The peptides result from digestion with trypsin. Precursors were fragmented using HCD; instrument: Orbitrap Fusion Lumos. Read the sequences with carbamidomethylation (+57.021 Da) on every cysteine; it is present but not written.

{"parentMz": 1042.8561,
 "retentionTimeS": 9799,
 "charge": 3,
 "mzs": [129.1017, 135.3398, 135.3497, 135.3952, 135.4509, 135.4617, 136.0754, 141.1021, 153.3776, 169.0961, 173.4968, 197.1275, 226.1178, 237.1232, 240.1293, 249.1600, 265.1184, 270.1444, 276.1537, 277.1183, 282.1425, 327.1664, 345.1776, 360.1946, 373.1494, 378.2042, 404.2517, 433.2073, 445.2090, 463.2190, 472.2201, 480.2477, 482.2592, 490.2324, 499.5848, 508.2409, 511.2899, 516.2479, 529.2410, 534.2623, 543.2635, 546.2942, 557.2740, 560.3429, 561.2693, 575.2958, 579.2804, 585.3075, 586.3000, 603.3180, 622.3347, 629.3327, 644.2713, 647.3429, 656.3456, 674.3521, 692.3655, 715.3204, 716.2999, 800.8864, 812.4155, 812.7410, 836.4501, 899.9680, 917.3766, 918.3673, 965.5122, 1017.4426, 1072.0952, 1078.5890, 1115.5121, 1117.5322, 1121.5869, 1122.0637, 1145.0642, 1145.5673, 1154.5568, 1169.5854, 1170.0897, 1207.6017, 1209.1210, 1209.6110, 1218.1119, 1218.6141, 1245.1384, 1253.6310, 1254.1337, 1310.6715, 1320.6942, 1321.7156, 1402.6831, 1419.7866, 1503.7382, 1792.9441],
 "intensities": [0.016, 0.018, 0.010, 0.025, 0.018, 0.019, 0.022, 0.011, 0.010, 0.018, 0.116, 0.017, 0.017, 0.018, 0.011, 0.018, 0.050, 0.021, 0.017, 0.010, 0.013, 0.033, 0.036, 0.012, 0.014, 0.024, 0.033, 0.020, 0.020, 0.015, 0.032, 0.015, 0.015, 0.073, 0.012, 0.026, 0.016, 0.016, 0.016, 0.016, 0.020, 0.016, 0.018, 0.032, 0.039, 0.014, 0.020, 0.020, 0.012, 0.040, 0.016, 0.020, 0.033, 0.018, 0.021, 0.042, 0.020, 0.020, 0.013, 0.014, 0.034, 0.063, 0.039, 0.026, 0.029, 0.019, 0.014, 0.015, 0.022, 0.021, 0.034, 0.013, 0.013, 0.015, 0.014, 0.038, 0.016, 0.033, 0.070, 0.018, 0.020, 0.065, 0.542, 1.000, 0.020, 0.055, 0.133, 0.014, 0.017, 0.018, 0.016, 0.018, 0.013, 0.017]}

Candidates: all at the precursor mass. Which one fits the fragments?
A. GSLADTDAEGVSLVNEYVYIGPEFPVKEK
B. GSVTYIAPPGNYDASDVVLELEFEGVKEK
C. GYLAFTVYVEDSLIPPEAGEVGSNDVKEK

Best fit: B
Matching the b and y ions to the spectrum gives 3 for A, 15 for B and 2 for C.

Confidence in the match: almost certain
Explained peaks:
1218.61,y22++ iso1
1218.11,y22++
1254.13,y23++ iso1
490.23,b5-H2O
1170.09,y21++ iso1
1209.61,y22-NH3++
1253.63,y23++
674.35,b7-H2O
603.32,b6-H2O
836.45,y7
345.18,b4
327.17,b4-H2O
1169.59,y21++
404.25,y3
644.27,int PPGNYD
560.34,y5
508.24,b5
378.20,int TYI
136.08,Imm-Y
1078.59,y9
692.37,b7
1209.12,y22-H2O++
433.21,int FEGV
1419.79,y12
1207.60,y10
1320.69,y11
276.15,y2
226.12,b3-H2O
529.24,int PPGNY
129.10,y1-H2O
480.25,a5
965.51,y8
360.19,int TYI-H2O